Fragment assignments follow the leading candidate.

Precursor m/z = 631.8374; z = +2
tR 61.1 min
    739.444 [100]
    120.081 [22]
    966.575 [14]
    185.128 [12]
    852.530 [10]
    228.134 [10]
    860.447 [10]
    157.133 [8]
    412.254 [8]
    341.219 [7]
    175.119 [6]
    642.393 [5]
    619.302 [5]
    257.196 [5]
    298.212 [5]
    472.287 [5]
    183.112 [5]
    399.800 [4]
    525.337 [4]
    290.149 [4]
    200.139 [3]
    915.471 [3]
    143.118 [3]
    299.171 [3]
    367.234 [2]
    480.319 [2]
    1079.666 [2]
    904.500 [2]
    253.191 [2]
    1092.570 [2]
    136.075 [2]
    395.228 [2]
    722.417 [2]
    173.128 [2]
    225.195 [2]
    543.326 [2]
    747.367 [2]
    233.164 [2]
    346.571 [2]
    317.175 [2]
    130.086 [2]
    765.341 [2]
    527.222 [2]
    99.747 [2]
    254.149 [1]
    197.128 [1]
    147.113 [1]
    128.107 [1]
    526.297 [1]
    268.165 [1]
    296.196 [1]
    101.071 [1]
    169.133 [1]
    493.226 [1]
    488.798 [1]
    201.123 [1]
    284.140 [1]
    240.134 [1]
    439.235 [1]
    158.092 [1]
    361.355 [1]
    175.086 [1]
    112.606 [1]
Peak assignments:
175.119  y1 +R
619.302  y5
747.367  y6 +Q
860.447  y7 +L
290.149  b3 +AAF
158.092  y1-NH3
101.071  immonium Q
120.081  immonium F
Peptide matches:
- AAFLLQSIEDR [98%]
Mods: none
Monoisotopic mass: 1261.6667 Da
Backbone bonds with an ion: 5 of 10
Looks chimeric with: ALLNLPVAPVTR/2 at m/z 632.39, with b2 185.128, b3 298.212, b4 412.254, y4 472.287, b5 525.337, y5 543.326, y6 642.393, y7 739.444, y8 852.530, y9 966.575

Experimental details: The sample originates from Schistosoma mansoni. Conditions of this sample: material: esophageal fragment of adult worm; time: adult, 45 days after mouse infection. The protease here was trypsin. Measurements were performed with Q Exactive HF as the instrument.